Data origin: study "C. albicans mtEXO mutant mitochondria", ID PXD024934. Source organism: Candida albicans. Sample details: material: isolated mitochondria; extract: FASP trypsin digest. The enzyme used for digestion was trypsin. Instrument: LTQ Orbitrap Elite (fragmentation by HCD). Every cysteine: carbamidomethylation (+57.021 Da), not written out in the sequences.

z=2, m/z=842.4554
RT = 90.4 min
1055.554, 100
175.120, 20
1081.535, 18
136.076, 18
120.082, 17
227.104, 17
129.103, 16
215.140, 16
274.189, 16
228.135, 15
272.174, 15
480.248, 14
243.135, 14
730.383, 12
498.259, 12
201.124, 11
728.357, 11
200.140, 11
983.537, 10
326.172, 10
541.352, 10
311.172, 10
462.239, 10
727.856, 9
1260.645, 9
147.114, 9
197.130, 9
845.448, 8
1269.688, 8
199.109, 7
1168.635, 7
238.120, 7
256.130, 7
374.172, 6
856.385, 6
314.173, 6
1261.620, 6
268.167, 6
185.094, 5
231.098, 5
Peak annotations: 175.120 -> y1, 730.383 -> y6, 1055.554 -> y9, 1168.635 -> y10, 1269.688 -> y11, 243.135 -> b2, 314.173 -> b3, 498.259 -> b5-H2O, 215.140 -> a2, 326.172 -> internal-PLD
What it could be:
1. ELATTIPLDVQEAQR (99%)
Modifications: none | Precursor mass error: +7.3 ppm | Backbone bonds with an ion: 7 of 14 | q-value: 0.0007 | Source protein: Small ribosomal subunit protein uS7 (RPS5, Q5AG43) | Residues: 24-38 | Taxon: Candida albicans | Residues the ladder does not order: E1-L2, P7-D9, V10-Q14